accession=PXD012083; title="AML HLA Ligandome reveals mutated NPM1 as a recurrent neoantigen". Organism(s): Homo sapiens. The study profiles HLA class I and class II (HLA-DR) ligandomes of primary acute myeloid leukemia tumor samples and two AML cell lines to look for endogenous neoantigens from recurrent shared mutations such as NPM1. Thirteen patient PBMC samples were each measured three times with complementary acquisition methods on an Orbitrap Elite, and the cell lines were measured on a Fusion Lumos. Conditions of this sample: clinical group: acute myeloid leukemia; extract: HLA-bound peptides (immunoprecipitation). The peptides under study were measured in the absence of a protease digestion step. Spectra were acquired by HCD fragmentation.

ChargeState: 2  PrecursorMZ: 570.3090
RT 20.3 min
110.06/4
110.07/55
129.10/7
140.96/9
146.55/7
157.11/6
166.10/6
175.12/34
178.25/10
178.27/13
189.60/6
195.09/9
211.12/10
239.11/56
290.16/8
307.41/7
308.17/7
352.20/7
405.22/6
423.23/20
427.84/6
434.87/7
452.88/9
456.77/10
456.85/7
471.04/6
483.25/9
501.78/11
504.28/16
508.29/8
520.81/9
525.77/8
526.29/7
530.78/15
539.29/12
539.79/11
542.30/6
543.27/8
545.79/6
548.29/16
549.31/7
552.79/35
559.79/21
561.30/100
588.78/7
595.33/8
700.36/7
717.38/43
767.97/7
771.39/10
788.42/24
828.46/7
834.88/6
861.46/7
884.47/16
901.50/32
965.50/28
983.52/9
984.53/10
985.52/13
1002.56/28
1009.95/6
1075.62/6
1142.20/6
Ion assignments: y1 (175.12) | y6 (717.38) | y7 (788.42) | y8 (901.50) | y9 (1002.56) | y9++ (501.78) | b2 (239.11) | b3 (352.20) | b4 (423.23) | b9 (965.50) | b9++ (483.25) | y1-H2O (157.11) | y6-NH3 (700.36) | y7-NH3 (771.39) | y8-NH3 (884.47) | y9-H2O (984.53) | y9-NH3 (985.52) | b4-H2O (405.22) | a2 (211.12) | precursor-H2O++ (561.30) | imm(H) (110.07)
Putative IDs: {"HTIAPMGTRR": "99%"}
Mods: none | Elemental formula: C47H82N18O13S | Calculated monoisotopic mass: 1138.6029 Da | Precursor error: +0.4 ppm | Backbone bonds with an ion: 5 of 9 | From protein: Kelch-like protein 20 (KLHL20, Q9Y2M5) | Organism: Homo sapiens | Neutral mass: 1138.603 Da